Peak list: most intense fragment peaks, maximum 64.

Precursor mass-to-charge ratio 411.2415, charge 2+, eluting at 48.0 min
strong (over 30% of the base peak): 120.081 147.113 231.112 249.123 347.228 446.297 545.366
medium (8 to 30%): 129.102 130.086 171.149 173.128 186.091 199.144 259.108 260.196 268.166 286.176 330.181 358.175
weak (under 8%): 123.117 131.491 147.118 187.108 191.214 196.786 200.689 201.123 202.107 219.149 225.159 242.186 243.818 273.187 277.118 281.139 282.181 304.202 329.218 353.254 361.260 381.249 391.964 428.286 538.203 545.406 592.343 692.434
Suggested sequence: EFVVSIK (very high, 99%)
Modified residues: none; Elemental formula: C39H64N8O11; Precursor error: -1.2 ppm; Backbone bonds with an ion: 6 of 6; Source protein: Isocitrate dehydrogenase [NADP] (THSYN_03915, A0A2K8U3R7); Protein positions: 96-102
Interpreted peaks: 147.113 y1 +K, 260.196 y2 +I, 347.228 y3 +S, 446.297 y4 +V, 545.366 y5 +V, 273.187 y5++, 692.434 y6 +F, 277.118 b2 +EF, 129.102 y1-H2O, 130.086 y1-NH3, 242.186 y2-H2O, 329.218 y3-H2O, 428.286 y4-H2O, 259.108 b2-H2O, 358.175 b3-H2O, 249.123 a2, 171.149 internal VV-CO, 173.128 internal SI-CO, 187.108 internal VS, 199.144 internal VV, 201.123 internal SI, 268.166 internal VVS-H2O, 286.176 internal VVS, 120.081 immonium F

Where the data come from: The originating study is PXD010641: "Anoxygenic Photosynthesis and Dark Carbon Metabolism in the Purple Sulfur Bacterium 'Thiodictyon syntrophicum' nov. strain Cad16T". The biological source of the sample is Candidatus Thiodictyon syntrophicum str. Cad16. Recorded for this sample: strain: Cad16T; genome: GCA_002813775.1; material: cells from in situ dialysis bag culture; medium: autotrophic Pfennig's medium II; setting: Lake Cadagno chemocline, in situ. The protein sample was treated with trypsin for digestion. The spectra come from Q Exactive, and fragmentation was by HCD.